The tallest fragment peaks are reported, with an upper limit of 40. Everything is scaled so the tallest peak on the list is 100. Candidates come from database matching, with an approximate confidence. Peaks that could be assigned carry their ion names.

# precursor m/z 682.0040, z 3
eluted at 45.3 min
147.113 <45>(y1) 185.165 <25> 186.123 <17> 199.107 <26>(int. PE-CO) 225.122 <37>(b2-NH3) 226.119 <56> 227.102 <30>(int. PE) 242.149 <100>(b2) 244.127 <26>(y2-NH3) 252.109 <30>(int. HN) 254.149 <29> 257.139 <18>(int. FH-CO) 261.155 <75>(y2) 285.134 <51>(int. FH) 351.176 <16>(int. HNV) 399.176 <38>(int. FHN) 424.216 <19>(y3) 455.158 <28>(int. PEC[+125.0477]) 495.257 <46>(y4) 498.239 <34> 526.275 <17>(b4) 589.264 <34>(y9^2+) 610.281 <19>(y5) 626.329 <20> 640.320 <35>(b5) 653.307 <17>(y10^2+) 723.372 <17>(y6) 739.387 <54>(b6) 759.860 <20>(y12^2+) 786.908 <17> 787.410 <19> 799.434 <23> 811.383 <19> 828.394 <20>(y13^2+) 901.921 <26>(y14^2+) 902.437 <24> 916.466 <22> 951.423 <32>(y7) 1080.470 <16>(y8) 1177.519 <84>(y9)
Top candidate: LQFHNVKPEC[+125.0477]LDAYNK (near certain)
Modifications: N-ethylmaleimide on C10 | Formula: C92H138N24O27S | Calculated mass: 2042.9884 Da | Precursor mass error: +0.9 ppm | Matched intensity: 76% | Bonds covered: 14 of 15 | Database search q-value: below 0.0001 | From protein: Glioblastoma amplified sequence (Nipsnap2, Q5RK08) | Precursor neutral mass: 2042.990 Da | Order taken from the database: L1-Q2

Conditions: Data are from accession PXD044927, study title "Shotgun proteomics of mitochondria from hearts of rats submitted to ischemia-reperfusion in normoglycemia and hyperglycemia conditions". The sample was prepared from Rattus norvegicus. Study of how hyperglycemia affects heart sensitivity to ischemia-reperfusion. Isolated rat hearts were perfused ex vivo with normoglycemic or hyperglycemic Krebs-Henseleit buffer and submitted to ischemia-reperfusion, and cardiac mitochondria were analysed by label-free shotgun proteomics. The sample: material: cardiac mitochondria; treatment: ex vivo ischemia-reperfusion; medium: hyperglycemic Krebs-Henseleit buffer. Digestion of the proteins employed trypsin. Acquisition instrument: Q Exactive HF.